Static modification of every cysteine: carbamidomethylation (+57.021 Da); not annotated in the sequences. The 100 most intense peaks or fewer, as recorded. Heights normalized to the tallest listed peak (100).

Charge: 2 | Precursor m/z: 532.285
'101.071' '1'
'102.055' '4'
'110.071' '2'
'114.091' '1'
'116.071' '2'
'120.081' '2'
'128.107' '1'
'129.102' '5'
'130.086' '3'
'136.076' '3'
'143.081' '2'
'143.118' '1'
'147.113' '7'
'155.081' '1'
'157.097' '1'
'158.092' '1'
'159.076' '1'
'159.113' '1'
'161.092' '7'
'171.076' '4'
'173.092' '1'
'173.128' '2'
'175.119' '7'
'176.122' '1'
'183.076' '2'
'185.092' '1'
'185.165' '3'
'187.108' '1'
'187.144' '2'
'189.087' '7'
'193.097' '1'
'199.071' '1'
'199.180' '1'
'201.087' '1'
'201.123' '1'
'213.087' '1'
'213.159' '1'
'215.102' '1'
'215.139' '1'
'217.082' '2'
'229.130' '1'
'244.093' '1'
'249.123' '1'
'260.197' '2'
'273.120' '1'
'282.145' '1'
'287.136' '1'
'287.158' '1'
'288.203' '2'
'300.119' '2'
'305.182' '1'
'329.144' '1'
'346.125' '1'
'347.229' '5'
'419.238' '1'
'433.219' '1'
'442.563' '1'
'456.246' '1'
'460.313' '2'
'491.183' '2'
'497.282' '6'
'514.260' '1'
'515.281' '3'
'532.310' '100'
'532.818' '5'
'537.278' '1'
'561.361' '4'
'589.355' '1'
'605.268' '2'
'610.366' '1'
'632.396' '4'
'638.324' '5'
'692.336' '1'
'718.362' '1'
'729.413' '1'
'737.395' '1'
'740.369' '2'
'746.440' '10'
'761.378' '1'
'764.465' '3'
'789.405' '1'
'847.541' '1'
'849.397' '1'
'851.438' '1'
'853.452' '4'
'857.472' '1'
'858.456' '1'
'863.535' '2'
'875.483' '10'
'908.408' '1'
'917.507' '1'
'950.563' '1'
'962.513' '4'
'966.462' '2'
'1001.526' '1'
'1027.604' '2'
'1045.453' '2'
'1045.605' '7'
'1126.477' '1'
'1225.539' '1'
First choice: TSENATISLK, 99%
Calculated monoisotopic mass: 1062.5557 Da
Matched intensity: 27%
Bond coverage: 9 of 9
Precursor neutral mass: 1062.555 Da
Order taken from the database: none
Peaks accounted for: immonium E 102.06 | y1-H2O 129.10 | y1-NH3 130.09 | y1 147.11 | a2 161.09 | b2-H2O 171.08 | b2 189.09 | y2 260.20 | int(NAT) 287.14 | b3-H2O 300.12 | y3 347.23 | y4 460.31 | y5 561.36 | y6 632.40 | y7-NH3 729.41 | y7 746.44 | y8-H2O 857.47 | y8-NH3 858.46 | y8 875.48 | y9 962.51

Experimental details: The sample under study is from Nicotiana benthamiana. Recorded for this sample: material: leaf nuclear fractions and isolated Cajal bodies; extract: fluorescence-activated sorted nuclei and particles, crosslink reversed; method: label-free, Orbitrap Exploris 480, top20 HCD; pooled peak list. The protein sample was treated with trypsin for digestion. Fragment peaks have been charge-reduced to 1+ wherever their charge could be determined.